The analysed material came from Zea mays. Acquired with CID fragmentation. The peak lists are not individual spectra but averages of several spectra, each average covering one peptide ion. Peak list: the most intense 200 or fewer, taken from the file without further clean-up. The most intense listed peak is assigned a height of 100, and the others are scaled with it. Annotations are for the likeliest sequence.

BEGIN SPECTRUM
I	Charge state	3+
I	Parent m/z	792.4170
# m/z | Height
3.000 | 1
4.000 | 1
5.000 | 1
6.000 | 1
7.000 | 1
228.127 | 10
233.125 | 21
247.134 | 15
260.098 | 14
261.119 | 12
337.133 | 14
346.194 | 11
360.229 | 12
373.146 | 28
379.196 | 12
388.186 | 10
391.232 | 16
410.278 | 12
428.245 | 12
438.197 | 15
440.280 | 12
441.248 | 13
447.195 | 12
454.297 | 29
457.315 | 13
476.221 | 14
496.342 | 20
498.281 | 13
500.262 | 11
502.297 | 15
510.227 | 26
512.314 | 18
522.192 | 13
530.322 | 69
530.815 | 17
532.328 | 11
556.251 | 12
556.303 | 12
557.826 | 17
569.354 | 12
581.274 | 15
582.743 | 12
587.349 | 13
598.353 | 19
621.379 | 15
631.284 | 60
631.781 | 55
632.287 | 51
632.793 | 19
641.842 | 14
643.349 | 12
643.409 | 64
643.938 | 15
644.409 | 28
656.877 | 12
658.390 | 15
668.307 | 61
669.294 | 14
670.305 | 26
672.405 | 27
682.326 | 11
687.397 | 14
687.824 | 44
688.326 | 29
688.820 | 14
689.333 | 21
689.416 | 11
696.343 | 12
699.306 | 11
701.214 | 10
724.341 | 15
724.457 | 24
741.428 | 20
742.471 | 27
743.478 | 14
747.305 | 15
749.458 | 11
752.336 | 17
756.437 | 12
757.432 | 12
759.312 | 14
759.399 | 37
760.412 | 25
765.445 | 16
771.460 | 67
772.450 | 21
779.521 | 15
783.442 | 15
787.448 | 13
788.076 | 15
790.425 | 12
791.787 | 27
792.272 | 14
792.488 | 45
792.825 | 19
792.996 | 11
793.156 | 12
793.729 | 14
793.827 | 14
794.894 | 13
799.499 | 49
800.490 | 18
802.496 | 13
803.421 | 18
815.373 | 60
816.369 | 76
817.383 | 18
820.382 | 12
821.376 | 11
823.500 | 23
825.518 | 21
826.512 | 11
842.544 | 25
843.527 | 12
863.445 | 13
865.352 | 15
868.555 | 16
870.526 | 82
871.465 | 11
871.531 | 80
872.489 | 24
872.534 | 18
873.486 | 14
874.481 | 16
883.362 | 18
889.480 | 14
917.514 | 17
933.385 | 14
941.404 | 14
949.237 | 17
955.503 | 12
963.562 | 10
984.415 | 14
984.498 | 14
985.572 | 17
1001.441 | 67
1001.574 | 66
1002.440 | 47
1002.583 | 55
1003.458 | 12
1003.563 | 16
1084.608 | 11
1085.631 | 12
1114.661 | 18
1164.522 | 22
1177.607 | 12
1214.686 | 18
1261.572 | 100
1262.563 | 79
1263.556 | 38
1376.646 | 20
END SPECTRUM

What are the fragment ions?
379.20 → y3
510.23 → y4
581.27 → y5
668.31 → y6
815.37 → y7
1001.44 → y8
1164.52 → y9
582.74 → y9++
1261.57 → y10
631.28 → y10++
687.82 → y11++
817.38 → y14++
247.13 → b2
360.23 → b3
530.32 → b5
643.41 → b6
742.47 → b7
799.50 → b8
870.53 → b9
1001.57 → b10
1114.66 → b11
261.12 → y2-NH3
984.42 → y8-NH3
512.31 → b5-H2O
724.46 → b7-H2O
842.54 → a9
228.13 → VGA internal
447.20 → PYW internal
752.34 → PYWFSA internal
631.78 → y10++ M+1
632.29 → y10++ M+2
632.79 → y10++ M+3
644.41 → b6 M+1
688.33 → y11++ M+1
688.82 → y11++ M+2
689.33 → y11++ M+3
743.48 → b7 M+1
800.49 → b8 M+1
871.53 → b9 M+1
872.53 → b9 M+2
1002.44 → y8 M+1
1002.58 → b10 M+1
1003.46 → y8 M+2
1262.56 → y10 M+1
1263.56 → y10 M+2

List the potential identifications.
VFIGLIVGAMLPYWFSAMTMK, 0.99

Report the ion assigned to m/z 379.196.
At m/z 379.196 the ion is y3, which denotes the last 3 residues (TMK), charge 1+.

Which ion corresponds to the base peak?
Identity of m/z 1261.572: y10 - the last 10 residues (PYWFSAMTMK), charge 1+.

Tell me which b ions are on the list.
b2, b3, b5, b6, b7, b8, b9, b10 and b11.